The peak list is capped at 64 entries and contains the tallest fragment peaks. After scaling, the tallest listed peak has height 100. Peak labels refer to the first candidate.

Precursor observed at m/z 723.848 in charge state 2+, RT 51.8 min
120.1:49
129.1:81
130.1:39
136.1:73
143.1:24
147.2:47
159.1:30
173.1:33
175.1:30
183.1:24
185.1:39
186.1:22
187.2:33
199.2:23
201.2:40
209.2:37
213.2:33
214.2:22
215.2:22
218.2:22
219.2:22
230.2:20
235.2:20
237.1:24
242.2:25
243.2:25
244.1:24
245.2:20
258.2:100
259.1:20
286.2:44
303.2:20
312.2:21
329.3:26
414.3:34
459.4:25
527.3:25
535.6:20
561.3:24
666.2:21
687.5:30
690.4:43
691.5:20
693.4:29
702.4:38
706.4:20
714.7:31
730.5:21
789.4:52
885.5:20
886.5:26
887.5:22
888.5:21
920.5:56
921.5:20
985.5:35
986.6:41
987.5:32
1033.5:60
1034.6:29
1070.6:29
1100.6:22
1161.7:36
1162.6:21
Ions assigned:
y1+ +R: 175.1
y2+ +Q: 303.2
y4+ +EE: 561.3
y5+ +E: 690.4
y6+ +V: 789.4
y7+ +M: 920.5
y8+ +L: 1033.5
y9+ +Q: 1161.7
b1+ +[+57.0215]-D: 173.1
b2+ +L: 286.2
b3+ +Q: 414.3
b4+ +L: 527.3
b7+ +MVE: 886.5
a2+: 258.2
precursor-H2O++: 714.7
y5+ 13C: 691.5
y7+ 13C: 921.5
y8+ 13C: 1034.6
y9+ 13C: 1162.6
Interpretation: [+57.0215]-DLQLMVEEEQR [70%]; else something else [30%]

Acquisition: The sample was obtained from Exaiptasia diaphana. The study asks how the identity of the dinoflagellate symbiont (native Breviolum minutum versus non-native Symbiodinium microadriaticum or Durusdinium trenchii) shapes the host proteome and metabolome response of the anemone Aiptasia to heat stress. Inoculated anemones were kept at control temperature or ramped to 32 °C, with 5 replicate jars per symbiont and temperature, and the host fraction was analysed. Sample details: material: host tissue fraction (symbionts removed). The enzyme used for digestion was trypsin. Run on Orbitrap Fusion Lumos, fragmented with HCD. The fragment scans are low resolution (about ±0.5 m/z).